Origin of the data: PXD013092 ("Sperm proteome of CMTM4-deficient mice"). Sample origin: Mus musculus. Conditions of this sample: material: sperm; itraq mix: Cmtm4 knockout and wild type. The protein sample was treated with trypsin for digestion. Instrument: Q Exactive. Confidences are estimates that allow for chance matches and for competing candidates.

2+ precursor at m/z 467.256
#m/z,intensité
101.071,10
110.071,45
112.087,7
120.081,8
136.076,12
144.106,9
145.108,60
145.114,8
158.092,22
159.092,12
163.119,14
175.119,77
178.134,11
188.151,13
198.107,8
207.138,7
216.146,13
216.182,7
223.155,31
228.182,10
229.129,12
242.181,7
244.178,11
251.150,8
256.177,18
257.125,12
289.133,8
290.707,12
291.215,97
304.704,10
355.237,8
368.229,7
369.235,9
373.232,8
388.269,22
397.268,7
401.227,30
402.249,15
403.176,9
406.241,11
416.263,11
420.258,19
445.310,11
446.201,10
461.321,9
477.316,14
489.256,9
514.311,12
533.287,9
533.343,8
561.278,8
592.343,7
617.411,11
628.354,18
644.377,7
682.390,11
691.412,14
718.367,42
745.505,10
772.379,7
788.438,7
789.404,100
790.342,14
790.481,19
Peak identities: 101.071 is immonium Q; 112.087 is immonium R-NH3; 145.108 is intact tag; 158.092 is y1-NH3; 175.119 is y1; 188.151 is a1; 216.146 is b1; 289.133 is y2-NH3; 373.232 is a3; 401.227 is b3; 403.176 is y3-NH3; 514.311 is b4; 533.287 is y4; 628.354 is b5; 718.367 is y6
Call: [iTRAQ4plex]-AGQLNMR - probable, 95%
Modifications: an iTRAQ 4-plex tag on the N-terminus
Molecular formula: C35[13C]3H68N13[15N]O11S
Matched intensity: 31%
Cleavages seen: 5 of 6
Protein: Proton-coupled zinc antiporter SLC30A1 (Slc30a1, Q60738)
Residues: 235-241
Residues whose order the peaks leave open: G2-Q3